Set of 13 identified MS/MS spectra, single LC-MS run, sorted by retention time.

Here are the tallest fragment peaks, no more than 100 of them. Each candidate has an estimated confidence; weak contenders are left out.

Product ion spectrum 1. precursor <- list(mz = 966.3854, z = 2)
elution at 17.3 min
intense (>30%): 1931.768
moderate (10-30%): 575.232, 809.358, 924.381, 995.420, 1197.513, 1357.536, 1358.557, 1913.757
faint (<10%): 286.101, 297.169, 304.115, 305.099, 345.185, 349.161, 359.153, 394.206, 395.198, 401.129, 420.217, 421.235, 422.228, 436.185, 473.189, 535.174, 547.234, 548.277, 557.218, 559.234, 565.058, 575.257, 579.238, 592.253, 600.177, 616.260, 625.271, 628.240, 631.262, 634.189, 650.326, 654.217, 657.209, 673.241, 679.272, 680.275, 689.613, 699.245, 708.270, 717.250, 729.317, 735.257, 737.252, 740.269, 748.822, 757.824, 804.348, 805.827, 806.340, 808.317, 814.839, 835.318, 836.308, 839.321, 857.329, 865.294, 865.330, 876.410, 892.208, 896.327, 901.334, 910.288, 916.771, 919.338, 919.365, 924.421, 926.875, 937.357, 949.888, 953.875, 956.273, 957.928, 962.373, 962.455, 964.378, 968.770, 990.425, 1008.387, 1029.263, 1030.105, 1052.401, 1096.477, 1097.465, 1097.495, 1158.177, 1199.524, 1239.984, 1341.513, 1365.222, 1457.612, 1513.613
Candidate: TDSDGVC[Carbamidomethyl]TTADC[Carbamidomethyl]TQSASR
Estimated probability: 99%
Close rivals: none close
Order not shown by the fragments: T1-S3, G5-V6, C12-T13, S15-R18
Assignments: precursor at 1931.768 | y9 at 995.420 | y12 at 1357.536 | y11 at 1197.513 | y8 at 924.381 | b6 at 575.232 | y7 at 809.358 | a6 at 547.234 | b6-H2O at 557.218 | y5 at 548.277 | b9 at 937.357 | b7 at 735.257 | b9-H2O at 919.338 | b10 at 1008.387 | b8 at 836.308 | b4-H2O at 401.129 | y15-H2O²⁺ at 805.827 | y15²⁺ at 814.839 | y10 at 1096.477 | internal SDGV at 359.153 | b3-H2O at 286.101 | y4 at 420.217 | y12²⁺ at 679.272 | y14 at 1513.613 | y14-NH3²⁺ at 748.822 | b7-H2O at 717.250 | a8 at 808.317 | b3 at 304.115

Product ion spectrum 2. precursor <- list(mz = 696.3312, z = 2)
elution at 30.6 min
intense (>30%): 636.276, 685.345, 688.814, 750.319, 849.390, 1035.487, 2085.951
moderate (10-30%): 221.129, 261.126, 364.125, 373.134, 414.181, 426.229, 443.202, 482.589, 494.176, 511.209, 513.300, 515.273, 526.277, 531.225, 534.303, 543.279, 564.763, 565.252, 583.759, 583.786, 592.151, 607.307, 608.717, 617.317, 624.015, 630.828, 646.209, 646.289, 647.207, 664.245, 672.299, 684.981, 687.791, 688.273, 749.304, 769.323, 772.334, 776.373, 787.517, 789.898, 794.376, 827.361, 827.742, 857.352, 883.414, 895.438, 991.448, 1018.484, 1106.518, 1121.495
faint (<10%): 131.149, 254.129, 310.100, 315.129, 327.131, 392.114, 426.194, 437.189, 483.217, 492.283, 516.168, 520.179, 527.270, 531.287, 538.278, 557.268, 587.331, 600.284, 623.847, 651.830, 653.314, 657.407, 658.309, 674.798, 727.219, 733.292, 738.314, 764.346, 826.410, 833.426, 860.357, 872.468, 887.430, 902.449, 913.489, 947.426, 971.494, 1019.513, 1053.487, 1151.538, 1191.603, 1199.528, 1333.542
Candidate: VGEASVVNVDC[Carbamidomethyl]SR
Estimated probability: 90%
Close rivals: none close
Order not shown by the fragments: V1-E3, S5-V6, V9-R13
Assignments: y6 at 750.319 | y7 at 849.390 | y5 at 636.276 | y9 at 1035.487 | b6 at 543.279 | y10 at 1106.518 | y6-NH3 at 733.292 | b5-H2O at 426.194 | y4-NH3 at 520.179 | b12-H2O at 1199.528

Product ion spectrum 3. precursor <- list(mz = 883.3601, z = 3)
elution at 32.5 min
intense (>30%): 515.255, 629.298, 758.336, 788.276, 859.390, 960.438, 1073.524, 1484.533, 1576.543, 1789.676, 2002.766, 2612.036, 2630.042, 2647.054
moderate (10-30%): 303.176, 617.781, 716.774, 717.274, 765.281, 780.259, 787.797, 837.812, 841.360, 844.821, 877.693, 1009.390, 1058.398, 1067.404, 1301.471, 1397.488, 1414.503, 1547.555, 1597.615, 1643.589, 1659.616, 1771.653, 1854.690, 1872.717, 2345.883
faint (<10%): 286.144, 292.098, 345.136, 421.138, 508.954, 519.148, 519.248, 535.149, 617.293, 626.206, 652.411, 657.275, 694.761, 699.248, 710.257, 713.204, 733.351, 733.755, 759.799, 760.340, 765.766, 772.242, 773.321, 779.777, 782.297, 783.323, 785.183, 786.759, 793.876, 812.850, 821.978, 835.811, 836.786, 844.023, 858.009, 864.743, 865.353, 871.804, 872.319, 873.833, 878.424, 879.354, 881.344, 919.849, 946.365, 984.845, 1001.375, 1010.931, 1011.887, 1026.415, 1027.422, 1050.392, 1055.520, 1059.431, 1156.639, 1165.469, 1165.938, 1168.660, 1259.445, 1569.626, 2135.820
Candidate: NSDTDLHGDAC[Carbamidomethyl]DNC[Carbamidomethyl]LTTENPDQR
Estimated probability: 99%
Close rivals: none close
Order not shown by the fragments: N1-L6, G8-A10, C11-D12, N13-C14, P20-D21, Q22-R23
Assignments: y8 at 960.438 | y7 at 859.390 | y5 at 629.298 | y9 at 1073.524 | y4 at 515.255 | b14²⁺ at 788.276 | b16 at 1789.676 | y17 at 2002.766 | y6 at 758.336 | b16-H2O at 1771.653 | precursor-NH3³⁺ at 877.693 | b13-H2O at 1397.488 | b17-H2O at 1872.717 | b12 at 1301.471 | b19²⁺ at 1067.404 | b10-NH3 at 1009.390 | y2 at 303.176 | b19-H2O²⁺ at 1058.398 | b15²⁺ at 844.821 | b21 at 2345.883 | b13-H2O²⁺ at 699.248 | b15-H2O²⁺ at 835.811 | b18-H2O²⁺ at 1001.375 | b7 at 783.323 | y9-H2O at 1055.520 | b10 at 1026.415

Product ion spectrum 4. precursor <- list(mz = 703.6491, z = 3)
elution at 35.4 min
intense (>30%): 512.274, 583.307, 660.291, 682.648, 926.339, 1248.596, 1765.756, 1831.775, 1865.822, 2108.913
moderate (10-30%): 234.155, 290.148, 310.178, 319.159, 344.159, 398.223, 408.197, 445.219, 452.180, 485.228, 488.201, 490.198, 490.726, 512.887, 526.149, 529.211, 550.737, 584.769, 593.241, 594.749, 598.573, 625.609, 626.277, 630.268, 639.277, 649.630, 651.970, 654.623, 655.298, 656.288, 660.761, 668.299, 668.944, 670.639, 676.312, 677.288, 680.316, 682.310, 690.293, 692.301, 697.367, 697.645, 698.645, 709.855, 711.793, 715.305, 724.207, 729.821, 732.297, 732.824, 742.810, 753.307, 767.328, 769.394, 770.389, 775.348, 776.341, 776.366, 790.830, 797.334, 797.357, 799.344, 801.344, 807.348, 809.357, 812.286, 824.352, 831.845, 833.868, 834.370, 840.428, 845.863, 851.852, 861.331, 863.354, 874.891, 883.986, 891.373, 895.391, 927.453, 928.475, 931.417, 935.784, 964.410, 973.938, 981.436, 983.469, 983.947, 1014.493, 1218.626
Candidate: M[Oxidation]PVTDGDEPHSSAWATTYK
Estimated probability: 99%
Close rivals: none close
Order not shown by the fragments: P2-V3, G6-D7, P9-H10, Y18-K19
Assignments: y16 at 1765.756 | y11 at 1248.596 | y4 at 512.274 | y5 at 583.307 | y9 at 1014.493 | b15²⁺ at 799.344 | y16-NH3²⁺ at 874.891 | b4 at 445.219 | y2 at 310.178 | b8 at 861.331 | y8 at 927.453 | y6 at 769.394 | y7 at 840.428 | y12-H2O²⁺ at 680.316 | precursor-H2O³⁺ at 697.645 | b17-H2O²⁺ at 891.373 | b8-CH4SO at 797.334 | b7 at 732.297 | y14²⁺ at 775.348 | y15-NH3²⁺ at 824.352 | b3 at 344.159 | y18²⁺ at 981.436

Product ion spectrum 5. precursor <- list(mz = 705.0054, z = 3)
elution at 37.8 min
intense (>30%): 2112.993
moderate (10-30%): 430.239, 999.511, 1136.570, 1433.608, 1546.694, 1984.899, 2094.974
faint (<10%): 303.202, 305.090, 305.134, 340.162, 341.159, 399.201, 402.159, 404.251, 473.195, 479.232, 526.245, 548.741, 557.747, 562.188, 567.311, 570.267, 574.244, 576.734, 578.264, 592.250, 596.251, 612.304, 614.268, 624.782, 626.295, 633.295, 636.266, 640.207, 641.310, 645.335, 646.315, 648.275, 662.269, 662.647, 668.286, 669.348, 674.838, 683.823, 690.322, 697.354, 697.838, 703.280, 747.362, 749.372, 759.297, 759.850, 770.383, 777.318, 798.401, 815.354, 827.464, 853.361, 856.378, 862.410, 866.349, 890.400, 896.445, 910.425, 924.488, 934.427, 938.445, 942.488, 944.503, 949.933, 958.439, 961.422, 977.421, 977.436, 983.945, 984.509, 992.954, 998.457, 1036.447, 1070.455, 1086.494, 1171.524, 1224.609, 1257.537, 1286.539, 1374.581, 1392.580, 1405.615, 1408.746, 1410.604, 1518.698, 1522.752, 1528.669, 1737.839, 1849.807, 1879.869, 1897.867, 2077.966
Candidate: KSC[Carbamidomethyl]GSAGEISHGDFIYTGVK
Estimated probability: 99%
Close rivals: none close
Order not shown by the fragments: G4-A6, G18-V19
Assignments: precursor at 2112.993 | b14 at 1433.608 | y10 at 1136.570 | y19 at 1984.899 | y9 at 999.511 | b15 at 1546.694 | b9 at 890.400 | b13 at 1286.539 | b10 at 977.436 | b8 at 777.318 | y18 at 1897.867 | y17 at 1737.839 | a15 at 1518.698 | y19²⁺ at 992.954 | a14 at 1405.615 | b15-H2O at 1528.669 | b11-H2O²⁺ at 548.741 | b11²⁺ at 557.747 | y11²⁺ at 612.304 | y8 at 942.488 | y5 at 567.311 | y7 at 827.464 | b7 at 648.275 | b19²⁺ at 983.945 | b18-H2O at 1849.807 | y18-H2O at 1879.869 | y14 at 1522.752 | y4 at 404.251 | a9 at 862.410 | internal SC[Carbamidomethyl]G at 305.090 | y3 at 303.202 | y18³⁺ at 633.295 | y8-H2O at 924.488
Probable co-eluting peptide: GPWC[Carbamidomethyl]YTTDPGTR/2 at m/z 705.81, with b3 at 341.159 | y4 at 430.239 | y6 at 646.315 | y7 at 747.362 | b7 at 866.349 | y8 at 910.425 | y9 at 1070.455

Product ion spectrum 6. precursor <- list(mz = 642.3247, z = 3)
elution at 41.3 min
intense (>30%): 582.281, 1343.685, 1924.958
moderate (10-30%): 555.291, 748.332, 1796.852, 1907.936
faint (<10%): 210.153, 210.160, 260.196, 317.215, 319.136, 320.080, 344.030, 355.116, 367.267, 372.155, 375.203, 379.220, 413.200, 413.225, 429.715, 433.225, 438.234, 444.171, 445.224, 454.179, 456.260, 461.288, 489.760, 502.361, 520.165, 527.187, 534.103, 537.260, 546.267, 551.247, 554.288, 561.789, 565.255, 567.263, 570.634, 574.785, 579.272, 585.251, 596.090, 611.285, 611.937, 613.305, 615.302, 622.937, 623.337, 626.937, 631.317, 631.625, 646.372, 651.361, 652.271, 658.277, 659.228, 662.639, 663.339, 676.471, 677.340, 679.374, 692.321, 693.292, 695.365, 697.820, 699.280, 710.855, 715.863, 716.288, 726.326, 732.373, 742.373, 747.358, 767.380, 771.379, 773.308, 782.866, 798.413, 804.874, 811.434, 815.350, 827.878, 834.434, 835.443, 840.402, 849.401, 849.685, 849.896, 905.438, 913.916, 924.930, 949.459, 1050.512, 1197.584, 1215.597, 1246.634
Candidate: KVC[Carbamidomethyl]GHPPVTDGMDTLGLK
Estimated probability: 99%
Close rivals: none close
Order not shown by the fragments: C3-G4, P7-V8, L17-K18
Assignments: y13 at 1343.685 | precursor at 1924.958 | b5 at 582.281 | b14²⁺ at 748.332 | y17 at 1796.852 | internal C[Carbamidomethyl]GH at 355.116 | b10²⁺ at 546.267 | y12-NH3²⁺ at 615.302 | y10 at 1050.512 | a5 at 554.288 | b11²⁺ at 574.785 | y16²⁺ iso1 at 849.896 | y13-H2O²⁺ at 663.339 | b10-H2O²⁺ at 537.260 | b8²⁺ at 438.234 | y16-H2O²⁺ at 840.402 | y8 at 834.434 | y14-NH3²⁺ at 732.373 | b5-NH3 at 565.255 | y16²⁺ at 849.401 | y3 at 317.215 | b13²⁺ at 697.820 | b8-NH3²⁺ at 429.715 | b2-H2O at 210.160 | y6 at 646.372 | b15²⁺ at 804.874 | y9 at 949.459 | internal PVTD at 413.200 | y12 at 1246.634 | y2 at 260.196 | b4 at 445.224

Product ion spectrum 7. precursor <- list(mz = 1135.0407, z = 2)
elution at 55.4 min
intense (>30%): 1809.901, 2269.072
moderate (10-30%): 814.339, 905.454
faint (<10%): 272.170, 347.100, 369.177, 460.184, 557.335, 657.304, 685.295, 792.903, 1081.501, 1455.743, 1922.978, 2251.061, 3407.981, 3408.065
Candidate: GEC[Carbamidomethyl]IPGAEPVAAESQSEITAPR
Estimated probability: 90%
Close rivals: none close
Order not shown by the fragments: G1-C3, P5-A7, P9-A11, A12-E17, I18-A20, P21-R22
Assignments: precursor at 2269.072 | y18 at 1809.901 | y18²⁺ at 905.454 | b8 at 814.339 | b3 at 347.100 | b7 at 685.295 | y19 at 1922.978 | b4 at 460.184 | y14 at 1455.743 | y2 at 272.170 | b11 at 1081.501 | y5 at 557.335 | a7 at 657.304 | y15²⁺ at 792.903

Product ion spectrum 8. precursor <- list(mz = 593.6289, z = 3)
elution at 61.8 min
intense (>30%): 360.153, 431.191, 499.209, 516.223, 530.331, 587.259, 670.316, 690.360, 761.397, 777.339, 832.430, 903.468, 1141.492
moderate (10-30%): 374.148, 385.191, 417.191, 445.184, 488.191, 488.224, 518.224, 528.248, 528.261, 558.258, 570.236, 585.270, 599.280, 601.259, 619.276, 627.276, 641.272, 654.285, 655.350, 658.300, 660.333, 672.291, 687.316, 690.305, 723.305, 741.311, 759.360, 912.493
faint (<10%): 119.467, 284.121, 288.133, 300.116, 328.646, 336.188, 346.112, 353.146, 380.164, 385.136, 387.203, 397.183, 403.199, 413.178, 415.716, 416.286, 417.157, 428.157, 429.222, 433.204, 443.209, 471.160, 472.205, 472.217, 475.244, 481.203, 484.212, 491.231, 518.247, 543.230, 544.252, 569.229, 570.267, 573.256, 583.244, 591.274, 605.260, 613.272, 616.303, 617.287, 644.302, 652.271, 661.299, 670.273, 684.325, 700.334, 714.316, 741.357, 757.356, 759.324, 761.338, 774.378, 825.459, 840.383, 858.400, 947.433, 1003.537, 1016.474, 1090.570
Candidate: STAPDFASVAAAC[Carbamidomethyl]NVAVK
Estimated probability: 99%
Close rivals: none close
Order not shown by the fragments: S1-D5, V15-K18
Assignments: y7 at 761.397 | y8 at 832.430 | y9 at 903.468 | y6 at 690.360 | internal APDF at 431.191 | internal PDF at 360.153 | b8 at 777.339 | y5 at 530.331 | internal C[Carbamidomethyl]NV at 374.148 | internal AC[Carbamidomethyl]NV at 445.184 | b7-H2O at 672.291 | internal PDFAS at 518.224 | b6 at 619.276 | b6-H2O at 601.259 | b7 at 690.305 | b8-H2O at 759.324 | a6 at 591.274 | internal AAC[Carbamidomethyl]N at 417.157 | b9-H2O at 858.400 | y4 at 416.286 | b10 at 947.433 | b5 at 472.205

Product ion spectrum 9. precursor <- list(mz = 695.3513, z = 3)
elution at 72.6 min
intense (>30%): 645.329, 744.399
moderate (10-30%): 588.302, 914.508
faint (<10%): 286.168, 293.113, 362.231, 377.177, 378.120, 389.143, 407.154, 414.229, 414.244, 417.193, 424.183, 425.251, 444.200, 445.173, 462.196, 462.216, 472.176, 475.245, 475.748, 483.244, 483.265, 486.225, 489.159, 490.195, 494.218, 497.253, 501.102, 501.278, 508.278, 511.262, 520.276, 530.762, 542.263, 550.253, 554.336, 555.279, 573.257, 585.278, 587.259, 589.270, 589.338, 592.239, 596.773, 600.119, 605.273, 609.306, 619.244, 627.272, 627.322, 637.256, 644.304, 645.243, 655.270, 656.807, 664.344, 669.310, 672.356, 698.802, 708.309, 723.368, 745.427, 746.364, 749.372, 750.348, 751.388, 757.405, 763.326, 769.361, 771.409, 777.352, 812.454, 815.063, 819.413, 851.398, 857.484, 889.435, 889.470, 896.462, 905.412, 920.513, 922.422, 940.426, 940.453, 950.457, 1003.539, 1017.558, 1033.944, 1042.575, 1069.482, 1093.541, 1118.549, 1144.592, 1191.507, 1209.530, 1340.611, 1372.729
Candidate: EYNTFITAETGLVGSSPAAR
Estimated probability: 99%
Close rivals: none close
Order not shown by the fragments: E1-Y2, T4-F5, I6-A8, P17-R20
Assignments: y7 at 645.329 | y8 at 744.399 | y6 at 588.302 | y10 at 914.508 | y7-H2O at 627.322 | y12 at 1144.592 | b11-H2O at 1209.530 | b9 at 1069.482 | b5-H2O at 637.256 | b4-H2O at 490.195 | b8-H2O at 922.422 | y4 at 414.244 | b7-H2O at 851.398 | y9 at 857.484 | b3-H2O at 389.143 | y5 at 501.278 | b5 at 655.270 | b3 at 407.154 | b6-H2O at 750.348 | y5-H2O at 483.265 | b2 at 293.113 | a5 at 627.272 | y18²⁺ at 896.462 | y11²⁺ at 508.278

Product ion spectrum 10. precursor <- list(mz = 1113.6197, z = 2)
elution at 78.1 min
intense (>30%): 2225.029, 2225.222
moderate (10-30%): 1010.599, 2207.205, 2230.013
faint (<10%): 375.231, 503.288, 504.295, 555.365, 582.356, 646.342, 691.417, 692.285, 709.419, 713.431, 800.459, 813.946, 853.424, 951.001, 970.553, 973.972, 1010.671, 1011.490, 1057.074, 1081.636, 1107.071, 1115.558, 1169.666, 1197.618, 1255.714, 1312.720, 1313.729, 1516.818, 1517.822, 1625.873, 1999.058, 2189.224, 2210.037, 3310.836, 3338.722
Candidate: LLVGQAKGFGSSAPLSPIQTVR
Estimated probability: 90%
Close rivals: none close
Order not shown by the fragments: L2-V3, G4-A6, G8-F9, P17-I18, T20-R22
Assignments: y9 at 1010.599 | y6 at 713.431 | b6 at 582.356 | y7 at 800.459 | y10 at 1081.636 | y12 at 1255.714 | b14 at 1313.729 | y13 at 1312.720 | y16-H2O²⁺ at 813.946 | y19²⁺ at 951.001 | y21²⁺ at 1057.074 | y15 iso1 at 1517.822 | y3 at 375.231 | y15 at 1516.818 | y4 at 503.288

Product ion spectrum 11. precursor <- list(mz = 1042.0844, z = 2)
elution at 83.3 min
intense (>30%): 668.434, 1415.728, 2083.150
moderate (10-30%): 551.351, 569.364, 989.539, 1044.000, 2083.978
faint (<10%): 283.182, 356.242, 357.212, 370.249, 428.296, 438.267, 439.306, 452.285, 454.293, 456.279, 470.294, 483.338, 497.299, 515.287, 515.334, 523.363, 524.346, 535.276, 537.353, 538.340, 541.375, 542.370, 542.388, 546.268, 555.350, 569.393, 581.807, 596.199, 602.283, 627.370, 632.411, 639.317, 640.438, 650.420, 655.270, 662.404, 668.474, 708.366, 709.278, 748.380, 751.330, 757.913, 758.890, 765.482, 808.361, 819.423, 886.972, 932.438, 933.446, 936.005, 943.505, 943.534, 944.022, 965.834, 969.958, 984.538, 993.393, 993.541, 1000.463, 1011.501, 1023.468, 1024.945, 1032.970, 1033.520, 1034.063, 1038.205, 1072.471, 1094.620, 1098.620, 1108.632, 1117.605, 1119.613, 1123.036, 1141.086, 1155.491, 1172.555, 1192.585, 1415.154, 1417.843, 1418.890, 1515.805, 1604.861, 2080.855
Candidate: VVLGSLVPNSQPETFINIR
Estimated probability: 90%
Close rivals: none close
Order not shown by the fragments: V1-S5, N9-S10, P12-T14, I16-R19
Assignments: precursor at 2083.150 | b7 at 668.434 | y12 at 1415.728 | b6 at 569.364 | y8 at 989.539 | b6-H2O at 551.351 | a7 at 640.438 | b7-H2O at 650.420 | b11 at 1094.620 | y12²⁺ at 708.366 | y5 at 662.404 | b5 at 456.279 | y4 at 515.334 | b8 at 765.482 | internal VLGS at 357.212 | y9 at 1117.605 | b5-H2O at 438.267 | y13²⁺ at 757.913

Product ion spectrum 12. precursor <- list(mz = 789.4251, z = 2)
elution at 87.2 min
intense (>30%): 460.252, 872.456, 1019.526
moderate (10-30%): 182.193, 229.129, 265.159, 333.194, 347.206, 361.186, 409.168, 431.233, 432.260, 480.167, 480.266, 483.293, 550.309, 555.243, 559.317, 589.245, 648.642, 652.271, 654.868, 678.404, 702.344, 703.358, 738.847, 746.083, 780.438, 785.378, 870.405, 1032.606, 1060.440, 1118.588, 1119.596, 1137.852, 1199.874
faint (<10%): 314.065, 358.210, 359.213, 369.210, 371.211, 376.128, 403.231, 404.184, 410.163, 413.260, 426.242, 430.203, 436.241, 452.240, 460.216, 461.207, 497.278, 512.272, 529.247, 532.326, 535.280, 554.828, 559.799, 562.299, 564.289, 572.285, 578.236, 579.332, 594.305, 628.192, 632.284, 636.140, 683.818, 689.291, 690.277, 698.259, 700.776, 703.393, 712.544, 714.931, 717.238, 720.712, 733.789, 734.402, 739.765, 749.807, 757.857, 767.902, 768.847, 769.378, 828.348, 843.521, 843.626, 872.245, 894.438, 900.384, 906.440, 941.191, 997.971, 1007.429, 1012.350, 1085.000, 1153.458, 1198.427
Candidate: GVGFVVFGLIQGNDR
Estimated probability: 99%
Close rivals: none close
Order not shown by the fragments: G1-F4, G8-L9, I10-Q11, N13-R15
Assignments: y9 at 1019.526 | y8 at 872.456 | b5 at 460.252 | b6 at 559.317 | b4 at 361.186 | a5 at 432.260 | y6 at 702.344 | y10 at 1118.588 | y3 at 404.184 | y10²⁺ at 559.799 | internal VGFV at 403.231 | y4 at 461.207

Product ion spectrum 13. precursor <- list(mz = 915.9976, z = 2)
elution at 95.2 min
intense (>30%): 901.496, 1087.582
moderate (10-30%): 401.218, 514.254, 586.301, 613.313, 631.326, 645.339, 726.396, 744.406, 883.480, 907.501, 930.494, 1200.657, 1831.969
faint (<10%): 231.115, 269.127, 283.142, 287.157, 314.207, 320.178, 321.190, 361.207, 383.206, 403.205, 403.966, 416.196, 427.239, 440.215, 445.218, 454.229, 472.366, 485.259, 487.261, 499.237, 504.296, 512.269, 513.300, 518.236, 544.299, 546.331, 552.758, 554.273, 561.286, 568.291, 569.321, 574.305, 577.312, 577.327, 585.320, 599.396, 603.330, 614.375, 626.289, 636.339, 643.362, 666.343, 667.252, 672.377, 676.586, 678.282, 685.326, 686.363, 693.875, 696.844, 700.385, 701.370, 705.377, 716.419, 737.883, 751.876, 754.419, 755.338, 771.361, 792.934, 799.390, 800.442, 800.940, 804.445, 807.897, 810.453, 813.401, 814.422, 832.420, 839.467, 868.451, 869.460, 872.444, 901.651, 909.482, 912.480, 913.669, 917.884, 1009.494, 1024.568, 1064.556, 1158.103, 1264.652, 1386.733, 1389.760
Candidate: VMLTWLWPVQDTITK
Estimated probability: 99%
Close rivals: none close
Order not shown by the fragments: V1-M2, L3-T4, D11-K15
Assignments: y8 at 901.496 | y9 at 1087.582 | y10 at 1200.657 | b6 at 744.406 | b5 at 631.326 | b7 at 930.494 | b5-H2O at 613.313 | internal LTW at 401.218 | b6-H2O at 726.396 | y8-H2O at 883.480 | a5 at 603.330 | b7-H2O at 912.480 | b4-H2O at 427.239 | a6 at 716.419 | b2 at 231.115 | y6 at 705.377 | y13²⁺ at 800.940 | y9²⁺ at 544.299 | y7 at 804.445 | y11 at 1386.733 | internal PVQD at 440.215 | internal WPV at 383.206 | y5 at 577.327 | y11²⁺ at 693.875

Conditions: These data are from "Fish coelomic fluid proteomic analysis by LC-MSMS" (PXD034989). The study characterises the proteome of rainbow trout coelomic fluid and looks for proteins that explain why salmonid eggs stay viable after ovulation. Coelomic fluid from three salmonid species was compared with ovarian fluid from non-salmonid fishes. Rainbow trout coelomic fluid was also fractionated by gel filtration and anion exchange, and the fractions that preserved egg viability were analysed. Protease for the digest: trypsin. Spectra were acquired on timsTOF Pro.